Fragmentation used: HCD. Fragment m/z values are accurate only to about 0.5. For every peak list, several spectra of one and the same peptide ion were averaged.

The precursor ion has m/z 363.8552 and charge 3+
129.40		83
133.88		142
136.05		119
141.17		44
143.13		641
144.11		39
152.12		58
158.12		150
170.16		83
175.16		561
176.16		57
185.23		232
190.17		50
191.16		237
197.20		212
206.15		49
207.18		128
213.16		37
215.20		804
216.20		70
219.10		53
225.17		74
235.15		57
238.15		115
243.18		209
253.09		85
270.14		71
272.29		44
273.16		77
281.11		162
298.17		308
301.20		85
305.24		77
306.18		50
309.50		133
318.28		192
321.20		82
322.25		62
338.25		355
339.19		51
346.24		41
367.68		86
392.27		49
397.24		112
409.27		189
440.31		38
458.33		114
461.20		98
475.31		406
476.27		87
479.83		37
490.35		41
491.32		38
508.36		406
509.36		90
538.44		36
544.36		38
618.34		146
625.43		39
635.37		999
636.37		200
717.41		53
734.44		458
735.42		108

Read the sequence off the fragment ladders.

Precursor (3+) at m/z 363.8552: neutral mass 1088.544 Da.

y series, C-terminal residue first, counted from water plus a proton (19.018):
y1 175.16: +156.14 = R
y2 338.25: +163.09 = Y
y3 475.31: +137.06 = H
y? 635.37: +160.06 = a gap that could be C + G
y? 734.44: +99.07 = V
MH+ - last y ion: 355.11 = a stretch that the mass alone does not identify

That gives [355.11 Da]V[160.06 Da]HYR; these steps do not settle the rest.

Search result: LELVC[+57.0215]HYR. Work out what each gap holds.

355.11: LEL, 355.211 by calculation
160.06: C[+57.0215], 160.031 by calculation
Peptide mass: 1088.544 Da (calculated).

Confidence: 99%
Marked peaks:
175.16 → y1 +R
338.25 → y2 +Y
475.31 → y3 +H
238.15 → y3++
635.37 → y4 +C[+57.0215]
318.28 → y4++
734.44 → y5 +V
243.18 → b2 +LE
158.12 → y1-NH3
321.20 → y2-NH3
618.34 → y4-NH3
717.41 → y5-NH3
225.17 → b2-H2O
215.20 → a2
367.68 → y5++ or b6-H2O++
458.33 → b7++ or y3-NH3
136.05 → imm(Y)
476.27 → y3 isotope
636.37 → y4 isotope
735.42 → y5 isotope